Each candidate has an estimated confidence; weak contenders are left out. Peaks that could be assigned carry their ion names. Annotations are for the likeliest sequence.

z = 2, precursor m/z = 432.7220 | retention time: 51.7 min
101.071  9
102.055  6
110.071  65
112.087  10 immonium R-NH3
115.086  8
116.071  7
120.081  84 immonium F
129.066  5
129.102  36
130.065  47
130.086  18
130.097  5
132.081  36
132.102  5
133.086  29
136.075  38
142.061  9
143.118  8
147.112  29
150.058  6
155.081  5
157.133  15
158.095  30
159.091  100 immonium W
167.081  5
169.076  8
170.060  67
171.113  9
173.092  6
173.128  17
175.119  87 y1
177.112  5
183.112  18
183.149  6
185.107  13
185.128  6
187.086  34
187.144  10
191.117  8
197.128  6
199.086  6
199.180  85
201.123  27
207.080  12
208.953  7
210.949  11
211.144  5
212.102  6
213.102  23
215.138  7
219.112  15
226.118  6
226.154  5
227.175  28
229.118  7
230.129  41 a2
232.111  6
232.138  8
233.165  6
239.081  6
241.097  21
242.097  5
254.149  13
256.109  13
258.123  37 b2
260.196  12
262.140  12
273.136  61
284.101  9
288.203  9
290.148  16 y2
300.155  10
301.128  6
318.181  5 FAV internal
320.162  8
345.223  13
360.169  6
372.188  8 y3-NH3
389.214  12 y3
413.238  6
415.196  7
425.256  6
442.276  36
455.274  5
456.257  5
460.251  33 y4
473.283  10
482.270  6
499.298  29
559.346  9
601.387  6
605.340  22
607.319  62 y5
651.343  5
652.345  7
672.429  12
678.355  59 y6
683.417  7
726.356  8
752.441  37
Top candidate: WAFAVDR (99%)
Modified residues: none; Formula: C41H57N11O10; Theoretical neutral mass: 863.4290 Da; Mass error: +0.5 ppm; Intensity explained: 29%; Order taken from the database: none

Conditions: Species of origin: Drosophila melanogaster. enzyme=trypsin. The instrument in this experiment was Q Exactive; ions were fragmented by HCD.